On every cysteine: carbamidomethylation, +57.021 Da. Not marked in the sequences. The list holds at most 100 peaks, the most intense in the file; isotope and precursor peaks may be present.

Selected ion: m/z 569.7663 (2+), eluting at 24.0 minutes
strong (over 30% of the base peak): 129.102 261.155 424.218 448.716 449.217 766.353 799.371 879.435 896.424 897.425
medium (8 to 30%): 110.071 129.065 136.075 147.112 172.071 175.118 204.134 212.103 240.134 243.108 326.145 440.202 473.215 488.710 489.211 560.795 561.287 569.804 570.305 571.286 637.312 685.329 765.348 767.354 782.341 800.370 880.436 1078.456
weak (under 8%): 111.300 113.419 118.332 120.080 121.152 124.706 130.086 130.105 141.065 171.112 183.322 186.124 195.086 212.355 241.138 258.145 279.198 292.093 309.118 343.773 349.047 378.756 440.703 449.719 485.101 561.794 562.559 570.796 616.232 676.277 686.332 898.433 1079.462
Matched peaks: 147.112: y1 +K | 204.134: y2 +G | 261.155: y3 +G | 424.218: y4 +Y | 685.329: y6 +NF | 799.371: y7 +N | 896.424: y8 +P | 448.716: y8++ | 129.065: b2 +AG | 243.108: b3 +N | 129.102: y1-H2O | 130.086: y1-NH3 | 186.124: y2-H2O | 782.341: y7-NH3 | 440.202: y8-NH3++ | 172.071: internal GN | 212.103: internal NP | 326.145: internal NPN | 473.215: internal PNNF | 120.080: immonium F | 136.075: immonium Y | 130.105: y1-H2O M+1 | 440.703: y8-NH3++ M+1 | 449.217: y8++ M+1 | 449.719: y8++ M+2 | 686.332: y6 M+1 | 800.370: y7 M+1 | 897.425: y8 M+1 | 898.433: y8 M+2
Possible peptides:
1. AGNPNNFYGGK (confident, 99%)
PTMs: none | Chemical formula: C50H71N15O16 | Monoisotopic mass: 1137.5203 Da | Mass error: -2.0 ppm | Matched intensity: 59% | Backbone bonds with an ion: 8 of 10 | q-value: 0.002 | Protein: Porin (Fjoh_1779, A5FJ03) | Organism: Flavobacterium johnsoniae | Observed mass: 1137.518 Da

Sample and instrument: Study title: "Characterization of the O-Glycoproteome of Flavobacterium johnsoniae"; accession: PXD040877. Biological source: Flavobacterium johnsoniae UW101. Recorded for this sample: strain: UW101; extract: SDS-PAGE gel bands, trypsin digest. The digesting enzyme was trypsin. Source instrument: Orbitrap Fusion Lumos.